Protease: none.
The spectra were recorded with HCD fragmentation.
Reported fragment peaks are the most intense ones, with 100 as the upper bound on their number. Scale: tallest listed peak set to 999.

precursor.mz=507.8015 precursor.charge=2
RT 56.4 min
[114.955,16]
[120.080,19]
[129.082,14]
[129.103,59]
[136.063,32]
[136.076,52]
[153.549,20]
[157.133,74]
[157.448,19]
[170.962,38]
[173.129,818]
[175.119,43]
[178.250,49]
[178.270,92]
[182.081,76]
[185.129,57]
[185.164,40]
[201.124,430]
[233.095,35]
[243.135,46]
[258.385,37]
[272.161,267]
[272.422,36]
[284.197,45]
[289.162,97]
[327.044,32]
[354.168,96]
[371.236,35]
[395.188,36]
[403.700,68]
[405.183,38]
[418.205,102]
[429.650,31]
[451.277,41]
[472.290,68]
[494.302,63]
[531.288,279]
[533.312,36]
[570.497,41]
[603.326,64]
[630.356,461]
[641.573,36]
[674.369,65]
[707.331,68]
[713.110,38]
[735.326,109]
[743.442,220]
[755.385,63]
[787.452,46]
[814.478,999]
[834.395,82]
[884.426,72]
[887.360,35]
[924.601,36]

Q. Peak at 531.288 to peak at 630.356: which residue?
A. Delta = 99.068; match: valine (V) (residue mass 99.068).

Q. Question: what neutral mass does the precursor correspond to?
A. From (m/z − 1.00728) × 2 we get 1013.588 Da.

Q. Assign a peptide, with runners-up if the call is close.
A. TVAIVLENR (prob. 99%)

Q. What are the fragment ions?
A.
y7 814.478
a2 173.129
y5 630.356
b2 201.124
y4 531.288
b3 272.161
y6 743.442
y3 418.205
y2 289.162
internal-AI-28 157.133
internal-AI 185.129
internal-LE 243.135
internal-VAI 284.197
y1 175.119